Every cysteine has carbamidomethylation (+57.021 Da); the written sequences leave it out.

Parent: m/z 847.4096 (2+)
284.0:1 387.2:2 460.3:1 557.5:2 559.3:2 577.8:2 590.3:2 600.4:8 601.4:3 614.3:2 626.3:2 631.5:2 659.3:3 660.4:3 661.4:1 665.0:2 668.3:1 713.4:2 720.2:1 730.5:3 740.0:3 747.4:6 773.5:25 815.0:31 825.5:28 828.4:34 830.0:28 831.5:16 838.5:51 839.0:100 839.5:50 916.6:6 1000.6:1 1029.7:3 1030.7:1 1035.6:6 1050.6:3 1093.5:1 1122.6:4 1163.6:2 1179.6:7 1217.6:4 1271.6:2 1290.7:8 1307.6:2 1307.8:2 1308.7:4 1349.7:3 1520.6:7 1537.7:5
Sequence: RTEQGSADATTVASSGR - 0.99
Modifications: none | Calculated mass: 1692.8027 Da | Precursor mass error: +1.1 ppm | Matched intensity: 35% | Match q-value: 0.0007 | Protein match: Translation initiation factor IF-2 (infB, A0A1E7YJR0) | Residues: 188-204 | Order not fixed by the main ion series: T2-E3, D8-A9, T10-V12, A13-R17
Assignments:
y6-NH3: 559.3
y13++: 590.3
b12-H2O++: 600.4
a6: 631.5
b6: 659.3
b7-NH3: 713.4
b7: 730.5
b8-NH3: 828.4
y9-H2O: 831.5
p-H2O++: 838.5
b9: 916.6
y11: 1035.6
y12: 1122.6
y13: 1179.6
b12: 1217.6
y14-NH3: 1290.7
y14: 1307.6
y16-NH3: 1520.6
y16: 1537.7

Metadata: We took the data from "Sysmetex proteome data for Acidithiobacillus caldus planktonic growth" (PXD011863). Derived from Acidithiobacillus caldus. Cells pelleted, proteins acetone-precipitated, urea/thiourea dissolved, reduced, alkylated, digested with LysC and trypsin, STAGE-tip cleanup; nanoUPLC HSS T3 C18, 180 min gradient, LTQ Orbitrap Elite positive mode, CID ion-trap MS/MS. The sample: material: planktonic cells. The proteins were cleaved with trypsin. The mass spectrometer used for acquisition was LTQ Orbitrap Elite. Low-resolution MS/MS; allow 0.5 m/z on fragment masses.